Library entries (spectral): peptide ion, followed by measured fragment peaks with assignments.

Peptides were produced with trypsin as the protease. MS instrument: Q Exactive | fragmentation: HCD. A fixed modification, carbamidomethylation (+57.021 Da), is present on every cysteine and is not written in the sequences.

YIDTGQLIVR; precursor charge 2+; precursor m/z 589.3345
(110.072;29) / (119.049;22) / (120.081;55) / (129.103;37) / (130.086;21) / (136.076;999) <imm. Y> / (143.117;14) / (147.044;15)
(147.113;37) / (157.133;18) / (158.093;16) <y1-17> / (159.091;19) / (175.118;128) <y1> / (188.070;20) / (189.087;16) <DT-28 internal> / (201.125;19) <ID-28 internal>
(204.137;23) / (205.097;14) / (217.081;28) <DT internal> / (229.118;17) <ID internal> / (233.164;14) / (240.097;29) / (249.159;837) <a2> / (257.160;14) <y2-17>
(260.196;43) / (274.188;51) <y2> / (277.154;106) <b2> / (287.135;16) <TGQ internal> / (292.129;15) / (299.171;21) <GQL internal> / (302.114;16) / (319.136;14)
(353.183;13) / (385.209;15) / (387.269;39) <y3> / (392.183;40) <b3> / (400.221;16) <TGQL internal> / (402.161;19) <DTGQ internal> / (424.221;24) / (441.755;23)
(460.274;24) / (495.255;13) / (500.355;56) <y4> / (515.244;32) / (531.314;35) / (537.542;13) / (628.415;25) <y5> / (644.398;40)
(685.314;16) / (685.434;160) <y6> / (734.357;14) / (742.455;13) / (755.425;23) / (762.356;24) / (772.452;24) / (786.481;307) <y7>
(857.479;16) / (883.500;90) <y8-18> / (884.483;58) <y8-17> / (900.517;20) / (901.509;873) <y8> / (916.458;20) / (1014.594;61) <y9> / (1063.559;13)
How sure: secure

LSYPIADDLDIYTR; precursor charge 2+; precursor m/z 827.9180
(110.071;25) / (120.081;52) / (126.820;21) / (129.102;31) / (130.087;21) / (133.085;22) / (134.837;22) / (136.075;999) <imm. Y>
(142.454;21) / (147.112;39) / (157.134;45) <IA-28 internal> / (173.128;80) <a2> / (175.119;87) <y1> / (183.113;37) <b2-18> / (183.149;625) <PI-28 internal> / (185.128;33) <IA internal>
(199.180;39) / (200.107;29) / (201.123;99) <b2> / (211.144;253) <PI internal> / (216.099;21) / (223.107;24) <SY-28 internal> / (233.128;63) <YP-28 internal> / (251.102;24) <SY internal>
(261.122;74) <YP internal> / (276.165;35) <y2> / (282.180;87) <PIA internal> / (301.913;46) / (302.094;21) / (327.132;27) / (338.134;27) / (346.175;78) <b3-18>
(348.151;28) / (397.207;62) <PIAD internal> / (409.208;29) / (439.228;80) <y3> / (443.225;33) <b4-18> / (459.176;28) / (461.239;22) <b4> / (479.248;23)
(512.233;34) <PIADD internal> / (520.236;62) / (523.273;40) / (530.206;40) / (538.257;23) / (552.314;271) <y4> / (597.303;21) / (646.328;200) <y11^2>
(667.338;97) <y5> / (727.858;44) <y12^2> / (728.361;45) <y12^2 isotope> / (740.345;45) / (780.429;184) <y6> / (895.446;174) <y7> / (913.502;25) / (954.491;73)
(977.486;28) / (1010.474;290) <y8> / (1081.513;702) <y9> / (1194.597;215) <y10> / (1196.567;26) / (1258.598;23) / (1291.653;416) <y11> / (1465.370;25)
How sure: secure